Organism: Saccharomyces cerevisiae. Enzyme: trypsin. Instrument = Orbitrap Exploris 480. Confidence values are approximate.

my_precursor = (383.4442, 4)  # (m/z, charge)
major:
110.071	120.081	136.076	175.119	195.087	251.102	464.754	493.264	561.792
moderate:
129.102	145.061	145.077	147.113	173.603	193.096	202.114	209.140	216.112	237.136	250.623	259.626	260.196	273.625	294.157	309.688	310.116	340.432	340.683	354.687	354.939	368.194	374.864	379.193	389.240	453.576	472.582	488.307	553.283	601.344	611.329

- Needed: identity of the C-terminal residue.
  Arginine (R).

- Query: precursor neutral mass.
  Evaluating 4 × (m/z − 1.00728) gives 1529.748 Da.

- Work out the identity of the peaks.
  * 175.119 = y1 +R
* 309.688 = y5^2
* 464.754 = y7^2 +YF
* 493.264 = y8^2 +G
* 561.792 = y9^2 +H
* 374.864 = y9^3
* 611.329 = y10^2 +V
* 453.576 = y11^3 +H
* 340.432 = y11^4
* 472.582 = y12^3 +G
* 354.687 = y12^4
* 310.116 = b3 +N(deam)GH
* 273.625 = b5^2 +VH
* 601.344 = y5-NH3
* 553.283 = y9-NH3^2
* 145.061 = a2
* 195.087 = int. GH
* 209.140 = int. HV-CO
* 237.136 = int. HV
* 294.157 = int. GHV
* 110.071 = immonium H
* 120.081 = immonium F
* 136.076 = immonium Y
* 354.939 = y12^4+i

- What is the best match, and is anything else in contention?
  N(deam)GHVHGYFSSLRR
Probability: 0.95
Other contenders: nothing close